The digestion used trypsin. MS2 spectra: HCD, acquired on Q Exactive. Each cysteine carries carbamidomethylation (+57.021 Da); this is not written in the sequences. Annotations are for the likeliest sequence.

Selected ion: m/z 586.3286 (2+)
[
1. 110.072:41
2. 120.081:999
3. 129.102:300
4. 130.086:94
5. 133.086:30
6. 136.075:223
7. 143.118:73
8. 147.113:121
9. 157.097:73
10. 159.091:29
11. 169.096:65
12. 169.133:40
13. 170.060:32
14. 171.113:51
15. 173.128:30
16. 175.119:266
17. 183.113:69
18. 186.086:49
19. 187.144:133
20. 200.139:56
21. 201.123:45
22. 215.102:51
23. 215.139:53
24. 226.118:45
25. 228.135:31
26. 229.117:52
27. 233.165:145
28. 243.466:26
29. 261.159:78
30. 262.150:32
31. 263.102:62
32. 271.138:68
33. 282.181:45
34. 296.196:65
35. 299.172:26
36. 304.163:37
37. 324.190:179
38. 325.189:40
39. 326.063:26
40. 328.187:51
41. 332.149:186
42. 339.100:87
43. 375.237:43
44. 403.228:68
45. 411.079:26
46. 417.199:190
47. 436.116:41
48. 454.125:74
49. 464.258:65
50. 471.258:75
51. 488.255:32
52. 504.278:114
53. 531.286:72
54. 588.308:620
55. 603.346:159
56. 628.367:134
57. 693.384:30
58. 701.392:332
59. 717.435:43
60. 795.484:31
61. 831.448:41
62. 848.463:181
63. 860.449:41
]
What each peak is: y_1 +R 175.119 | y_2 +E 304.163 | y_3 +V 403.228 | y_4 +Q 531.286 | y_5 +G 588.308 | y_6 +L 701.392 | y_7 +F 848.463 | b_3 +[Gln->pyro-Glu]-QVI 324.190 | b_4 +F 471.258 | a_2 183.113 | a_3 296.196 | internal LG-CO 143.118 | internal LG 171.113 | internal GQ 186.086 | internal QV-CO 200.139 | internal VE-CO 201.123 | internal QV 228.135 | internal VE 229.117 | internal IF-CO 233.165 | internal IF 261.159 | internal LGQ 299.172 | immonium F 120.081
Assignment: [Gln->pyro-Glu]-QVIFLGQVER
Confidence: very high, 99%
PTMs: cyclisation to pyroglutamate on the N-terminus
Chemical formula: C54H86N14O15
Calculated monoisotopic mass: 1170.6397 Da
Mass error: +2.5 ppm
Matched intensity: 54%
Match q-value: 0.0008
Neutral mass: 1170.643 Da